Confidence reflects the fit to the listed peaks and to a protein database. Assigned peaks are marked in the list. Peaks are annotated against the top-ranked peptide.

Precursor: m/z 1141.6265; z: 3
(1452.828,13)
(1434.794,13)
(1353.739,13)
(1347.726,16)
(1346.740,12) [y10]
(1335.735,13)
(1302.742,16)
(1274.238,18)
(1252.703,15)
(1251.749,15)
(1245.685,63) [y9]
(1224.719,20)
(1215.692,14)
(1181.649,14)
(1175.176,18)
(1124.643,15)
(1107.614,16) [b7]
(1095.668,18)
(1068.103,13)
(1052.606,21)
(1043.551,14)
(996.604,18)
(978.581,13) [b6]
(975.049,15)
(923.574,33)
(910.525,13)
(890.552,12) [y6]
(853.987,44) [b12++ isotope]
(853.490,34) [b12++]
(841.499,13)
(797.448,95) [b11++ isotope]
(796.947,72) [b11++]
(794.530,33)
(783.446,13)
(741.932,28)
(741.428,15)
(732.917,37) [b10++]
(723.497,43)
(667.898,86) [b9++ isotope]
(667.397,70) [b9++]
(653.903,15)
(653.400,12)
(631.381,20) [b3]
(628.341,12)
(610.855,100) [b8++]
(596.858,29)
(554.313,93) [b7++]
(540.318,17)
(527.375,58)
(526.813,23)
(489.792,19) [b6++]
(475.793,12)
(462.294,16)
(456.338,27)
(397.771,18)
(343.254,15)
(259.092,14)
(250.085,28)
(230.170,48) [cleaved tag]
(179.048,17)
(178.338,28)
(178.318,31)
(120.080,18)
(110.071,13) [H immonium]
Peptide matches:
* IC[+57.0215]K[+229.1629]PLHELIMQLLEETPEEK[+229.1629]QTTIA | 90%
Mods: carbamidomethylation on C2, a TMT 6/10/11-plex tag on K3 and a TMT 6/10/11-plex tag on K20
Elemental formula: C146[13C]8H258N34[15N]2O46S2
Error: -0.9 ppm
Explained intensity: 49%
Bonds covered: 11 of 24
From protein: Platelet-activating factor acetylhydrolase IB subunit alpha2 (PAFAH1B2, P68402)
Taxon: Homo sapiens
Order not fixed by the main ion series: I1-K3, P4-H6, L13-E15, P17-E19, K20-A25

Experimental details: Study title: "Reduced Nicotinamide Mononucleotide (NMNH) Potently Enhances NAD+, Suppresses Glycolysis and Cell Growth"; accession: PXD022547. Source organism: Homo sapiens. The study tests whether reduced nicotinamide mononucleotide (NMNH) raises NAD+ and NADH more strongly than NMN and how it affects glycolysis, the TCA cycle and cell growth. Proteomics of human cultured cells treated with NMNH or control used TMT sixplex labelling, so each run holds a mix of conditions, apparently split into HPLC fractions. Sample conditions: material: cultured cells. Peptides were produced with trypsin as the protease. The fragmentation method was HCD, and the measurements were made on Orbitrap Fusion Lumos.